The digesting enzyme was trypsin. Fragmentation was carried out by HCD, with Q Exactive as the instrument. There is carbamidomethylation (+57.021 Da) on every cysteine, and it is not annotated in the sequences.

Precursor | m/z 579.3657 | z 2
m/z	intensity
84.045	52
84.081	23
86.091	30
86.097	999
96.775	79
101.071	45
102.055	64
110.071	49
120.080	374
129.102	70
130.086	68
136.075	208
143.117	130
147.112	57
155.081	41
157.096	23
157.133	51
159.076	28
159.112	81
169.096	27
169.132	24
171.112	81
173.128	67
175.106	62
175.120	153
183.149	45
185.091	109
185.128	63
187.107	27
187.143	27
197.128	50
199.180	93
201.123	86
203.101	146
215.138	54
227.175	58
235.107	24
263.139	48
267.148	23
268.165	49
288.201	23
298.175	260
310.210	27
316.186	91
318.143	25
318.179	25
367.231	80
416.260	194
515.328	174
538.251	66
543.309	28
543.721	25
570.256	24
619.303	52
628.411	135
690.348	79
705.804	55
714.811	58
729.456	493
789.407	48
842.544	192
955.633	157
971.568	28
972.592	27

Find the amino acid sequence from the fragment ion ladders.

The uncharged mass of the precursor at m/z 579.3657 (2+) is 1156.717 Da.

Take water plus a proton (19.018) as the start and read the y series from the C-terminus:
y1 175.120: +156.102 = R
y2 288.201: +113.081 = L/I
y 416.260: +128.059 = maybe Q, or A + G; order not shown
y 515.328: +99.068 = V
y 628.411: +113.083 = L/I
y 729.456: +101.045 = T
y 842.544: +113.088 = L/I
y 955.633: +113.089 = L/I
Gap from the last y ion to MH+: 202.09 = maybe A + M, or T + T; order not shown

Reading the b ions from the N-terminus, with a proton (1.007) as the start:
b2 203.101: +202.094 = maybe A + M, or T + T; order not shown
b3 316.186: +113.085 = L/I

From these steps alone: [202.094 Da]LLTLV[128.059 Da]LR. L = Leu or Ile.

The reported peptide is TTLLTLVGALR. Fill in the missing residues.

TT weighs 202.095, for the gap of 202.094.
GA weighs 128.059, for the gap of 128.059.
Its calculated mass is 1156.718 Da, and the precursor gives 1156.717.

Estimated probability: 0.85
Not ruled out: TTLLTLIGGLR - 0.15
Fragment matches, taking the likeliest candidate:
* 175.120 = y1 +R
* 288.201 = y2 +L
* 416.260 = y4 +GA
* 515.328 = y5 +V
* 628.411 = y6 +L
* 729.456 = y7 +T
* 842.544 = y8 +L
* 955.633 = y9 +L
* 203.101 = b2 +TT
* 316.186 = b3 +L
* 185.091 = b2-H2O
* 298.175 = b3-H2O
* 175.106 = a2
* 129.102 = internal-VG-CO
* 157.096 = internal-VG
* 157.133 = internal-AL-CO
* 185.128 = internal-AL
* 187.143 = internal-TL-CO
* 197.128 = internal-TL-H2O
* 199.180 = internal-LL-CO
* 215.138 = internal-TL
* 227.175 = internal-LL
* 86.097 = imm. L/I